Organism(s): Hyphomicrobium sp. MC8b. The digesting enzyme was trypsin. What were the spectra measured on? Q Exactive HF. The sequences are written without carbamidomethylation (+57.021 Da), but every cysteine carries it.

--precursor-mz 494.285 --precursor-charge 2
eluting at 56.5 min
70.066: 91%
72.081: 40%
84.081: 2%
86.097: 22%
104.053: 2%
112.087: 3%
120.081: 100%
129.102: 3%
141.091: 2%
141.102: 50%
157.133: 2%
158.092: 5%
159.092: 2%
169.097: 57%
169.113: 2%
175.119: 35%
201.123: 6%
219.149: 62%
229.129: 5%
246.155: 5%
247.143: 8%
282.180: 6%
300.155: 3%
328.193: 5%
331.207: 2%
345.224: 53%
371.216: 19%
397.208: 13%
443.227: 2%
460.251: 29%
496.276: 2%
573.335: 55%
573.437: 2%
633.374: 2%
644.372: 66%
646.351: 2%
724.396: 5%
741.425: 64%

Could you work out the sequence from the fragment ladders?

The 2+ precursor ion, m/z 494.285, has neutral mass 986.555 Da.

y series, read from the C-terminus, beginning at water plus a proton (19.018):
y1 175.119: +156.101 = R
y2 246.155: +71.036 = A
y3 345.224: +99.069 = V
y4 460.251: +115.027 = D
y5 573.335: +113.084 = L/I
y6 644.372: +71.037 = A
y7 741.425: +97.053 = P
Whole peptide (MH+) minus the last y ion: 246.14 = a gap that could be F + V

Sequence with mass gaps: (246.14 Da)PALDVAR. L is written for L/I.

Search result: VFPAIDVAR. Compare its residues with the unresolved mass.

VF weighs 246.137, for the gap of 246.14.
Whole peptide: calculated 986.555 Da, measured 986.555.

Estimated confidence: almost certain, 99%
Interpreted peaks: 70.066 imm. P, 72.081 imm. V, 86.097 imm. L/I, 112.087 imm. R-NH3, 120.081 imm. F, 141.102 int. PA-CO, 158.092 y1-NH3, 169.097 int. PA, 175.119 y1, 219.149 a2, 246.155 y2, 247.143 b2, 282.180 int. PAI, 300.155 int. AID, 345.224 y3, 371.216 y7^2+, 397.208 int. PAID, 443.227 y4-NH3, 460.251 y4, 496.276 int. PAIDV, 573.335 y5, 644.372 y6, 724.396 b7-H2O, 741.425 y7